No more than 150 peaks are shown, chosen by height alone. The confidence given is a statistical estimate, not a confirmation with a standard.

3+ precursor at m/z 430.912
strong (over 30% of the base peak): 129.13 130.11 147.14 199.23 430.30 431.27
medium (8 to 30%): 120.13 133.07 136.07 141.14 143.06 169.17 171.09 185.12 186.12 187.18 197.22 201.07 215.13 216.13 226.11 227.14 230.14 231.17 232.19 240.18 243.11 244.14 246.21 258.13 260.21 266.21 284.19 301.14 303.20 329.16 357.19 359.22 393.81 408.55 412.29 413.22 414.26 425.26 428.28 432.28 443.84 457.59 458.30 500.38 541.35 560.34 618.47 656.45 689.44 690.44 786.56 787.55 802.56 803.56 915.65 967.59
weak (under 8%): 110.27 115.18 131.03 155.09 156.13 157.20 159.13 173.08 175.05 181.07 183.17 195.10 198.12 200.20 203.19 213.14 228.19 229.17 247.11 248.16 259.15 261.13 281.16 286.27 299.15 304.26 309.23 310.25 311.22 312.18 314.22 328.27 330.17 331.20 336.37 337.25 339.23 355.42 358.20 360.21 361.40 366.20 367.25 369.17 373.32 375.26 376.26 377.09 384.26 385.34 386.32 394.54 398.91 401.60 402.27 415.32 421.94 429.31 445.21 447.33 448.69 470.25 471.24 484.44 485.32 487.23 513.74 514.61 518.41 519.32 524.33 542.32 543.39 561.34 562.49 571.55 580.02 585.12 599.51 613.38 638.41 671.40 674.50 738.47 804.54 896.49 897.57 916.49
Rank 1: QFTKPAC[Carbamidomethyl]VIVK, confident, 99%
Explained intensity: 21%; Bonds covered: 5 of 10; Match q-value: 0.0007; From protein: Bifunctional purine biosynthesis protein PurH (purH, P57143); Location: 273-283; Observed mass: 1289.714 Da; Residues the ladder does not order: Q1-K4, C7-I9
Explained peaks: 147.14: y1+, 246.21: y2+, 618.47: y5+, 689.44: y6+, 786.56: y7+, 393.81: y7++, 129.13: y1-H2O+, 258.13: b2-H2O+, 248.16: a2+, 359.22: y3+ or b3-H2O+, 425.26: precursor-H2O+++, 120.13: imm F, 690.44: y6+ isotope, 787.55: y7+ isotope

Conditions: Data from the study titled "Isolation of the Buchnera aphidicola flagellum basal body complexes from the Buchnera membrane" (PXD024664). Organism(s): Buchnera aphidicola str. APS (Acyrthosiphon pisum). Recorded for this sample: strain: APS (symbiont of Acyrthosiphon pisum); material: Buchnera cells isolated from pea aphids; host: Acyrthosiphon pisum line LSR1, 4th instar. Protease for the digest: trypsin. Instrument: Orbitrap Fusion. Fragment tolerance: 0.5 m/z.